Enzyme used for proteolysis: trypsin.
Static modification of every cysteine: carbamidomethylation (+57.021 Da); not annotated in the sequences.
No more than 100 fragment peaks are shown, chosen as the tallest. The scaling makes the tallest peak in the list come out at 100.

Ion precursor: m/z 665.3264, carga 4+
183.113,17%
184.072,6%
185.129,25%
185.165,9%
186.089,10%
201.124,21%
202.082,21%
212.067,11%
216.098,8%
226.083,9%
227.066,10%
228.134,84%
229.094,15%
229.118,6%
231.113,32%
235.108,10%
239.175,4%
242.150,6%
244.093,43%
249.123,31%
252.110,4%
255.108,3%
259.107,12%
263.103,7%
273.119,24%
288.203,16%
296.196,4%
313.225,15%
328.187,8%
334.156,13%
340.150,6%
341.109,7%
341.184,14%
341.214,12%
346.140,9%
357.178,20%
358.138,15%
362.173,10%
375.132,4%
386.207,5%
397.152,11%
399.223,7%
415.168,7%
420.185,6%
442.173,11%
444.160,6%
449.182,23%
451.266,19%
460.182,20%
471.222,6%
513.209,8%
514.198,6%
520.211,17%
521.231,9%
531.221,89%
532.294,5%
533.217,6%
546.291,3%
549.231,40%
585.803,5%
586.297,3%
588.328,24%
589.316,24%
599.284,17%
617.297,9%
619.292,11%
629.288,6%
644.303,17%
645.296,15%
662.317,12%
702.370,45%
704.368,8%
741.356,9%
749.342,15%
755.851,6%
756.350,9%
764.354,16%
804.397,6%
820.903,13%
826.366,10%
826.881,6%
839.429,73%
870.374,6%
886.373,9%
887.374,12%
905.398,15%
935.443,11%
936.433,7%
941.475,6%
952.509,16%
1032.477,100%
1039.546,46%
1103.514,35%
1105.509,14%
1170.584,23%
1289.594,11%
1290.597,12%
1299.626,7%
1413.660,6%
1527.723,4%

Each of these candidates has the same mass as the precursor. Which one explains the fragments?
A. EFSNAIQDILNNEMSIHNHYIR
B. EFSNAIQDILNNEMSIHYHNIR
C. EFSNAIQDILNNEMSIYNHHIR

A; EFSNAIQDILNNEMSIHNHYIR.

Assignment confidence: 0.99
Fragment assignments: {"288.203": "y2+", "451.266": "y3+", "588.328": "y4+", "702.370": "y5+", "839.429": "y6+", "952.509": "y7+", "1039.546": "y8+", "1170.584": "y9+", "585.803": "y9++", "1299.626": "y10+", "1413.660": "y11+", "1527.723": "y12+", "764.354": "y12++", "820.903": "y13++", "549.231": "b5+", "662.317": "b6+", "905.398": "b8+", "755.851": "y12-NH3++", "259.107": "b2-H2O+", "346.140": "b3-H2O+", "460.182": "b4-H2O+", "531.221": "b5-H2O+", "644.303": "b6-H2O+", "645.296": "b6-NH3+", "249.123": "a2+", "521.231": "a5+", "255.108": "internal-SNA-H2O", "273.119": "internal-SNA", "341.214": "internal-ILN", "357.178": "internal-IQD", "358.138": "internal-NNE", "375.132": "internal-NEM", "386.207": "internal-SNAI", "415.168": "internal-NHY", "420.185": "internal-FSNA", "471.222": "internal-LNNE", "586.297": "y9++ isotope", "756.350": "y12-NH3++ isotope"}